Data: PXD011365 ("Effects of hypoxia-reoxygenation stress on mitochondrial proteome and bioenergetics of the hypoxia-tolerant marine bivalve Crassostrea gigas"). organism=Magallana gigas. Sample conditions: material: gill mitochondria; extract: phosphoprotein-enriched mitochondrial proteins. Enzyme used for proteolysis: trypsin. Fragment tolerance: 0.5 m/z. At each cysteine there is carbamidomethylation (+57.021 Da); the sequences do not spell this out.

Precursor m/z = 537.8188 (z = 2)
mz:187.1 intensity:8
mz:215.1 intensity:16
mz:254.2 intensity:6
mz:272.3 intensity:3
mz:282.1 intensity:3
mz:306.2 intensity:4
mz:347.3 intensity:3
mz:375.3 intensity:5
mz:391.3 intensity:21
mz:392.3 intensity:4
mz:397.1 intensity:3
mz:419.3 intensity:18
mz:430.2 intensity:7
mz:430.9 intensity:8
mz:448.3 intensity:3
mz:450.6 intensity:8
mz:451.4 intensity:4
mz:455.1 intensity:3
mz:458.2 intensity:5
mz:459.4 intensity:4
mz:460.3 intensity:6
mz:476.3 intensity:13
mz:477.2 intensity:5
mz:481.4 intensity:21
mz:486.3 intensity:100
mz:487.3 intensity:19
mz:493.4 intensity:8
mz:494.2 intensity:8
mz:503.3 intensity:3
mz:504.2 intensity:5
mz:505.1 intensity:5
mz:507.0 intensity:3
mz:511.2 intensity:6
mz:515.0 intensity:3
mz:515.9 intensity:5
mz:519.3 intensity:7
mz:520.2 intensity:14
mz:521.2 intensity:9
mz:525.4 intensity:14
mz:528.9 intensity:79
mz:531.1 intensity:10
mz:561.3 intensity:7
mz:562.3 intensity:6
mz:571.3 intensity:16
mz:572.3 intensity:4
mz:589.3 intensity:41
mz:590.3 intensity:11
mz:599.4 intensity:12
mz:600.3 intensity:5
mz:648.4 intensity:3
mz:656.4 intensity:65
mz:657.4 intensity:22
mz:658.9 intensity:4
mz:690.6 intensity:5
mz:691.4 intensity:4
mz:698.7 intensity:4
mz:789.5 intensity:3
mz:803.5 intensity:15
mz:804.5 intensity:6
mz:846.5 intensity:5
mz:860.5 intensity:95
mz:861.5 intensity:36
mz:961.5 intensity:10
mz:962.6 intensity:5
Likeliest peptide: ITGFGLPTLR (prob. 0.99)
Mods: none; Formula: C50H83N13O13; Calculated monoisotopic mass: 1073.6233 Da; Error: -0.3 ppm; Intensity explained: 77%; Bond coverage: 6 of 9; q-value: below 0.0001; Stretches of unproven order: P7-R10
Ions assigned:
187.1,a2
215.1,b2
254.2,b3-H2O
272.3,b3
391.3,a4
419.3,b4
448.3,a5
458.2,b5-H2O
476.3,b5
477.2,b5 13C
481.4,y9++
486.3,y4
487.3,y4 13C
528.9,precursor-H2O++
571.3,b6-H2O
572.3,b6-H2O 13C
589.3,b6
590.3,b6 13C
599.4,y5
600.3,y5 13C
656.4,y6
657.4,y6 13C
803.5,y7
804.5,y7 13C
860.5,y8
861.5,y8 13C
961.5,y9
962.6,y9 13C